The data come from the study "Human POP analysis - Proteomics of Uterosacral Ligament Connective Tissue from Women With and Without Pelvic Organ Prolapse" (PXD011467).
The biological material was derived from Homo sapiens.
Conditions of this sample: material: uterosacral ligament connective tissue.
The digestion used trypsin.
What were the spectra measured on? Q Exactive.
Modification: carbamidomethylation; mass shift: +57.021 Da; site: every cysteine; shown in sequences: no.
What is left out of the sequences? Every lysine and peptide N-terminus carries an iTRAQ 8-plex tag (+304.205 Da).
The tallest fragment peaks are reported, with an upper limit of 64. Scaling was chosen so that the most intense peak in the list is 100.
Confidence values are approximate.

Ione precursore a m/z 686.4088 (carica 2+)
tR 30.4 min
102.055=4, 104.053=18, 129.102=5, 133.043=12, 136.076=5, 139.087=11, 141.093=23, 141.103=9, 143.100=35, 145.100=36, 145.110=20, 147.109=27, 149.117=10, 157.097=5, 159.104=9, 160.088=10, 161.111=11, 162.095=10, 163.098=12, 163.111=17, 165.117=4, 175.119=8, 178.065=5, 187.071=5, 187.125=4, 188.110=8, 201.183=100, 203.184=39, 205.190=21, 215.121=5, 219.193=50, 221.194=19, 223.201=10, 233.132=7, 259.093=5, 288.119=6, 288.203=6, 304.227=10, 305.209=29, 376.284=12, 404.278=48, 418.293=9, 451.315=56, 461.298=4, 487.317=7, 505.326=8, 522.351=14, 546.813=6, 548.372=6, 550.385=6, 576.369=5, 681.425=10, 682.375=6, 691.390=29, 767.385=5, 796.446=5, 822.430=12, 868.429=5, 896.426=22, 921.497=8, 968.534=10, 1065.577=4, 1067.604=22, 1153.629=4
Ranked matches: {"VTADMVK": 0.99}
PTMs: only the fixed ones; Explained intensity: 29%; Bond coverage: 6 of 6; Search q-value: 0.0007; Neutral mass: 1370.803 Da
Fragment matches: 451.315 = y(1); 404.278 = b(1); 691.390 = b(4); 305.209 = cleaved tag; 104.053 = Imm-M; 822.430 = b(5); 376.284 = a(1); 968.534 = y(6); 681.425 = y(3); 505.326 = b(2); 921.497 = b(6); 487.317 = b(2)-H2O; 550.385 = y(2); 548.372 = a(3); 288.119 = int(TAD); 796.446 = y(4); 576.369 = b(3)